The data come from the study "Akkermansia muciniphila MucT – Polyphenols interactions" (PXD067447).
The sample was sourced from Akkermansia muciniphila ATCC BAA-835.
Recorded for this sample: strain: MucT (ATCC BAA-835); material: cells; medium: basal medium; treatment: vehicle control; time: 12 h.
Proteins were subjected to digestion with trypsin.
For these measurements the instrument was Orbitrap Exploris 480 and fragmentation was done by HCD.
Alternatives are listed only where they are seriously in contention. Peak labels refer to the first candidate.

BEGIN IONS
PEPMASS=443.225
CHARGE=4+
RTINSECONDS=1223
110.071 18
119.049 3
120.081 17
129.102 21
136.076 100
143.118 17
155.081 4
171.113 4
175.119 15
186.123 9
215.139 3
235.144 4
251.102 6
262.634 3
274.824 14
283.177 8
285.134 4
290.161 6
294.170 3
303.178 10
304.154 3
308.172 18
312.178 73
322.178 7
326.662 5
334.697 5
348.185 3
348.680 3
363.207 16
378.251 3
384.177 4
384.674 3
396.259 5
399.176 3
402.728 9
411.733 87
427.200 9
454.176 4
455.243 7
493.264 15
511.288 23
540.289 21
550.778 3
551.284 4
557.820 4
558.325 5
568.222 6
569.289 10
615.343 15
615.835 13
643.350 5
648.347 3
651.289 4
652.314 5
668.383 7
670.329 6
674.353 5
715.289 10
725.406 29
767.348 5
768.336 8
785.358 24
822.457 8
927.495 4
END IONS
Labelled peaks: [(175.119, "y1+ +R"), (312.178, "y2+ +H"), (427.200, "y3+ +D"), (540.289, "y4+ +L"), (668.383, "y5+ +K"), (334.697, "y5++"), (725.406, "y6+ +G"), (363.207, "y6++"), (822.457, "y7+ +P"), (411.733, "y7++"), (274.824, "y7+++"), (493.264, "y8++ +Y"), (550.778, "y9++ +D"), (171.113, "b2+ +GL"), (308.172, "b3+ +H"), (455.243, "b4+ +F"), (569.289, "b5+ +N"), (670.329, "b6+ +T"), (785.358, "b7+ +D"), (402.728, "y7-H2O++"), (290.161, "b3-H2O+"), (652.314, "b6-H2O+"), (326.662, "b6-H2O++"), (767.348, "b7-H2O+"), (768.336, "b7-NH3+"), (384.177, "b7-H2O++"), (384.674, "b7-NH3++"), (143.118, "a2+"), (155.081, "internal PG"), (186.123, "internal GK"), (283.177, "internal PGK"), (285.134, "internal HF"), (396.259, "internal PGKL"), (399.176, "internal HFN"), (511.288, "internal PGKLD"), (648.347, "internal PGKLDH"), (110.071, "imm. H"), (120.081, "imm. F"), (136.076, "imm. Y"), (551.284, "y9++ M+1")]
Proposed peptide: GLHFNTDYPGKLDHR (99%)
Molecular formula: C79H116N24O23; Intensity explained: 82%; Backbone bonds with an ion: 13 of 14; Taxon: Akkermansia muciniphila; Stretches of unproven order: G1-L2